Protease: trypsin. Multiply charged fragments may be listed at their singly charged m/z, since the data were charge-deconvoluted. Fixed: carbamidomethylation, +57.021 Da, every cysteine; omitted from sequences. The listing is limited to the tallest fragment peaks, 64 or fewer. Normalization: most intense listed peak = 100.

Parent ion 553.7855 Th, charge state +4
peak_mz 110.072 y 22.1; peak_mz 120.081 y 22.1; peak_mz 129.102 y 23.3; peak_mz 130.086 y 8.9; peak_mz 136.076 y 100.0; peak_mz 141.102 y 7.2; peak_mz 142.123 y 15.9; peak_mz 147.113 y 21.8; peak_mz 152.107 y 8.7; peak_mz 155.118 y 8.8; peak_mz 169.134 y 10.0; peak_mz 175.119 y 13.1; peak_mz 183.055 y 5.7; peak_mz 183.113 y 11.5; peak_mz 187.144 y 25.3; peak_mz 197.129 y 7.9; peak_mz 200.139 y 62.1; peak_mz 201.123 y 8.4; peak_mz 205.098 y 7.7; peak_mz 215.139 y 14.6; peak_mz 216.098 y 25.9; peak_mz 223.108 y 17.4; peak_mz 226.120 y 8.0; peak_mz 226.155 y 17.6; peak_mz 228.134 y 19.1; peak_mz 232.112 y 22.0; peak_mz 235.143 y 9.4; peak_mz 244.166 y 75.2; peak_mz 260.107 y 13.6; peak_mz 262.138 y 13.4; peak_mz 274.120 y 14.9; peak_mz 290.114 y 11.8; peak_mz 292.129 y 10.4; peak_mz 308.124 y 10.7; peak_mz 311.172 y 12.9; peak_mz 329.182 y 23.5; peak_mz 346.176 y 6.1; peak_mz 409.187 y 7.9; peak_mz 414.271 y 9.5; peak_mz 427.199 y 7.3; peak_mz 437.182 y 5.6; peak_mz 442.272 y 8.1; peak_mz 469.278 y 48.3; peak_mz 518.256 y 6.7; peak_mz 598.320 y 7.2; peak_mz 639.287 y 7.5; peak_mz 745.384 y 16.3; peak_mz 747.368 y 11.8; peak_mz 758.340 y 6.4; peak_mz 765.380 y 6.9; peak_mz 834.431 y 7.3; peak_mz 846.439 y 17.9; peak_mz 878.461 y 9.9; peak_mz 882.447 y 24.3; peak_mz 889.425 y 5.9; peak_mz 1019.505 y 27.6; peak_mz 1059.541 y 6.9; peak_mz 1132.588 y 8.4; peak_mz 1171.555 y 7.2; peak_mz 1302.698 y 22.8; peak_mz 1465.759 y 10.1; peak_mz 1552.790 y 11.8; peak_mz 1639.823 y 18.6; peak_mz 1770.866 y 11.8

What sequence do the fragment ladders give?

From precursor m/z 553.7855 and charge 4+, the neutral mass comes to 2211.113 Da.

y ions, from the C-terminus, starting at water plus a proton (19.018):
y1 147.113: +128.095 = K
y2 244.166: +97.053 = P
y? 469.278: +225.112 = a gap consistent with P + Q
y? 598.320: +129.042 = E
y? 745.384: +147.064 = F
y? 882.447: +137.063 = H
y? 1019.505: +137.058 = H
y? 1132.588: +113.083 = L/I
y? 1302.698: +170.110 = a gap consistent with A + V, or G + L/I
y? 1465.759: +163.061 = Y
y? 1552.790: +87.031 = S
y? 1639.823: +87.033 = S
y? 1770.866: +131.043 = M
Remainder from the last y ion to MH+: 441.25 = an open gap

Beginning at a proton (1.007), read the b ions from the N-terminus:
b2 215.139: +214.132 = a gap consistent with L/I + T
b3 329.182: +114.043 = N
b? 747.368: +418.186 = an open gap

The complement of y 1770.866 lies 113.08 from b 329.182: L/I

These steps get as far as [gap 214.132]NLMSSY[gap 170.110]LHHFE[gap 225.112]PK, leaving the gaps open. Leu and Ile weigh the same, so both are written L.

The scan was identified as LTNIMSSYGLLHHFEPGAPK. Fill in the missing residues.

214.132: LT, 214.132 by calculation
170.110: GL, 170.106 by calculation
225.112: PGA, 225.111 by calculation
Total: 2211.115 Da calculated, 2211.113 Da from the precursor.

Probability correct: 99%
Ion assignments:
| m/z | ion |
|---|---|
| 136.076 | Imm-Y |
| 244.166 | y2 |
| 200.139 | int NI-CO |
| 469.278 | y5 |
| 1019.505 | y9 |
| 216.098 | int TN |
| 187.144 | a2 |
| 882.447 | y8 |
| 329.182 | b3 |
| 129.102 | y1-H2O |
| 1302.698 | y12 |
| 120.081 | Imm-F |
| 110.072 | Imm-H |
| 147.113 | y1 |
| 228.134 | int NI |
| 1639.823 | y15 |
| 226.155 | y2-H2O |
| 745.384 | y7 |
| 215.139 | b2 |
| 311.172 | b3-H2O |
| 1552.790 | y14 |
| 290.114 | int SYG-H2O |
| 1770.866 | y16 |
| 747.368 | b7 |
| 308.124 | int SYG |
| 1465.759 | y13 |
| 235.143 | y5^2+ |
| 130.086 | y1-NH3 |
| 1132.588 | y10 |
| 226.120 | int PGA |
| 197.129 | b2-H2O |
| 598.320 | y6 |